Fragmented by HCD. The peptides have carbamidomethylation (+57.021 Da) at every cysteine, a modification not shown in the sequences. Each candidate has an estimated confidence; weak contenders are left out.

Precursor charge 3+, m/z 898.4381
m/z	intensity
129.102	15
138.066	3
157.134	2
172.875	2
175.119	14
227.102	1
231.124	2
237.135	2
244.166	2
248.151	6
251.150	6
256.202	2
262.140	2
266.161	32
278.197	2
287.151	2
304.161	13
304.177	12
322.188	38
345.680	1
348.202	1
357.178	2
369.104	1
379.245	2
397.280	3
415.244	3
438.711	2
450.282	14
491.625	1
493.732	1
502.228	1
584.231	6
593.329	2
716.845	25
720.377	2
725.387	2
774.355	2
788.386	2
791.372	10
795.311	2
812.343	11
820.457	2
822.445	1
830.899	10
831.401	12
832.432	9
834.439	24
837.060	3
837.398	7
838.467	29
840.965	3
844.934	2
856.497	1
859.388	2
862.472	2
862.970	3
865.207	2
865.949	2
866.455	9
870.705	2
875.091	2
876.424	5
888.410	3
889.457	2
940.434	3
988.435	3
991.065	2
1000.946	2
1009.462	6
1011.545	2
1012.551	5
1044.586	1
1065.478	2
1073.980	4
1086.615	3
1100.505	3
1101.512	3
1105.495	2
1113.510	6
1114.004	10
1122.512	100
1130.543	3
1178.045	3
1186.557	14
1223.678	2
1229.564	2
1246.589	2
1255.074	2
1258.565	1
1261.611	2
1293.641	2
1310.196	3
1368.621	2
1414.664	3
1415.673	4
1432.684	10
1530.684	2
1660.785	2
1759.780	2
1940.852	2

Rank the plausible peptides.
ALHKPENQDIDWGALEGETREER
Confidence in the match: confident, 99%

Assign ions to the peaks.
175.119 (y(1)), 304.161 (y(2)), 345.680 (y(5)(2+)), 876.424 (y(7)), 438.711 (y(7)(2+)), 1246.589 (y(11)), 1432.684 (y(12)), 716.845 (y(12)(2+)), 774.355 (y(13)(2+)), 1660.785 (y(14)), 830.899 (y(14)(2+)), 888.410 (y(15)(2+)), 1009.462 (y(17)(2+)), 1073.980 (y(18)(2+)), 1122.512 (y(19)(2+)), 1186.557 (y(20)(2+)), 791.372 (y(20)(3+)), 1255.074 (y(21)(2+)), 837.060 (y(21)(3+)), 322.188 (b(3)), 450.282 (b(4)), 1261.611 (b(11)), 788.386 (b(14)(2+)), 844.934 (b(15)(2+)), 859.388 (y(7)-17), 988.435 (y(8)-17), 1101.512 (y(9)-17), 1229.564 (y(11)-17), 1414.664 (y(12)-18), 1415.673 (y(12)-17), 1530.684 (y(13)-17), 1000.946 (y(17)-17(2+)), 1065.478 (y(18)-17(2+)), 1113.510 (y(19)-18(2+)), 1114.004 (y(19)-17(2+)), 1178.045 (y(20)-17(2+)), 304.177 (b(3)-18), 157.134 (a(2)), 227.102 (int(PE)), 251.150 (int(LH)), 266.161 (int(HK)), 357.178 (int(QDI)), 379.245 (int(LHK)), 584.231 (int(PENQD)), 831.401 (y(14)(2+) iso1), 837.398 (y(21)(3+) iso1)